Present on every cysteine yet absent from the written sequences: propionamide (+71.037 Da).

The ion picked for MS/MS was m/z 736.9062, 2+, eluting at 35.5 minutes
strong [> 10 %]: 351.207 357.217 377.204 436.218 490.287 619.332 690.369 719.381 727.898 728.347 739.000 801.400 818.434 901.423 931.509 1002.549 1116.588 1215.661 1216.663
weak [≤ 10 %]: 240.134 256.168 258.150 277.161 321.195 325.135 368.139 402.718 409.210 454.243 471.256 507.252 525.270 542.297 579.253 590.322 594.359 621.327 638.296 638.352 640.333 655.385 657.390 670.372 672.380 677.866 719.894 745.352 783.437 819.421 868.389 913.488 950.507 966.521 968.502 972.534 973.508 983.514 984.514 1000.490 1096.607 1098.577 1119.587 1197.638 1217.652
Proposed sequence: EKVNALQAELTEK - very high
PTMs: none
Formula: C63H109N17O23
Theoretical neutral mass: 1471.7882 Da
Precursor error: +6.5 ppm
Bond coverage: 11 of 12
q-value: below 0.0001
From protein: ERC protein 2 (ERC2, O15083)
Protein positions: 627-639
Measured neutral mass: 1471.798 Da
Residues whose order the peaks leave open: E12-K13
Peak annotations: {"b2-H2O": 240.134, "b2": 258.150, "b3": 357.217, "y3": 377.204, "b4": 471.256, "y4": 490.287, "b5-NH3": 525.270, "b5": 542.297, "b11-H2O++": 590.322, "y5": 619.332, "b6-NH3": 638.352, "b6": 655.385, "y12++": 672.380, "y6": 690.369, "parent-H2O++": 727.898, "b7": 783.437, "y7-NH3": 801.400, "y7": 818.434, "y8-H2O": 913.488, "y8": 931.509, "b9": 983.514, "b9 isotope": 984.514, "y9": 1002.549, "b10": 1096.607, "y10-H2O": 1098.577, "y10": 1116.588, "b11": 1197.638, "y11": 1215.661, "y11 isotope": 1216.663}

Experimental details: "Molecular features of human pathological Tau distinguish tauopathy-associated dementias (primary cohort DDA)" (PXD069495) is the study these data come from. Taxonomy: Homo sapiens. Experimental condition: material: cerebral cortex; clinical group: chronic traumatic encephalopathy; extract: sarkosyl-insoluble fraction. Digestion enzyme: trypsin. The instrument used was timsTOF Pro.